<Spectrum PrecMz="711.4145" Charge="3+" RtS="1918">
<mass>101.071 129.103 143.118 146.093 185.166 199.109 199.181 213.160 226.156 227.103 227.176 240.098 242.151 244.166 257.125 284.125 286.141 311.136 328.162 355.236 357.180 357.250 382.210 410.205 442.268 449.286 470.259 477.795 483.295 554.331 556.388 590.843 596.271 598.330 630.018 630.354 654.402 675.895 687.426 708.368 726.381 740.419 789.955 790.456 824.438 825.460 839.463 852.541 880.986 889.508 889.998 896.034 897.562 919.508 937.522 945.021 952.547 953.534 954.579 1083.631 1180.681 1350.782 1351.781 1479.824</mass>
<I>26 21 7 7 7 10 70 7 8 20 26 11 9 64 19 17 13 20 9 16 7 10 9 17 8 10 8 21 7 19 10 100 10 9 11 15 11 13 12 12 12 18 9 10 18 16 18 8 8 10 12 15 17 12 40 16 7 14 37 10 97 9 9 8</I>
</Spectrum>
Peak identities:
244.166 y2
357.250 y3
556.388 y5
687.426 y6
897.562 y8
449.286 y8^2
954.579 y9
477.795 y9^2
1083.631 y10
1180.681 y11
590.843 y11^2
1350.782 y13
675.895 y13^2
1479.824 y14
740.419 y14^2
789.955 y15^2
825.460 y16^2
889.508 y17^2
953.534 y18^2
227.176 b2
355.236 b3
483.295 b4
554.331 b5
839.463 b8
952.547 b9
945.021 b18^2
129.103 y1-18
226.156 y2-18
880.986 y17-17^2
199.181 a2
199.109 int PE-28
227.103 int PE
242.151 int IQ
257.125 int QQ
284.125 int PEG
286.141 int VEG
328.162 int QQA
357.180 int AVEG
654.402 int PIMAKI
101.071 Imm-Q
790.456 y15^2 iso1
1351.781 y13 iso1
Sequence: IIQQAVEGLPEGPIMAKIPK - firm
Modifications: none
Chemical formula: C97H166N24O27S
Calculated mass: 2131.2075 Da
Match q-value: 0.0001
Protein match: NADH-quinone oxidoreductase subunit D (nuoD, A0A1M6KVT4)
Location: 269-288
Stretches of unproven order: P13-I14, A16-K17, P19-K20

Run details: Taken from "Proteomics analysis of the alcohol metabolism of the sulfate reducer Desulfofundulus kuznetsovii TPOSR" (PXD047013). The sample material stems from Desulfofundulus sp. TPOSR. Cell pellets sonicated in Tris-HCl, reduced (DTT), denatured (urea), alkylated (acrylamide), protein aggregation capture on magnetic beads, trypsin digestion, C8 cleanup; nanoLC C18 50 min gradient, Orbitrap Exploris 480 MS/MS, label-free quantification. The sample: strain: TPOSR (DSM 110707); genome: GCF_011393055.1; material: cells; treatment: lactate (20 mM) as electron donor; time: mid-exponential phase. Digestion: trypsin. The fragmentation method was HCD, and the measurements were made on Orbitrap Exploris 480.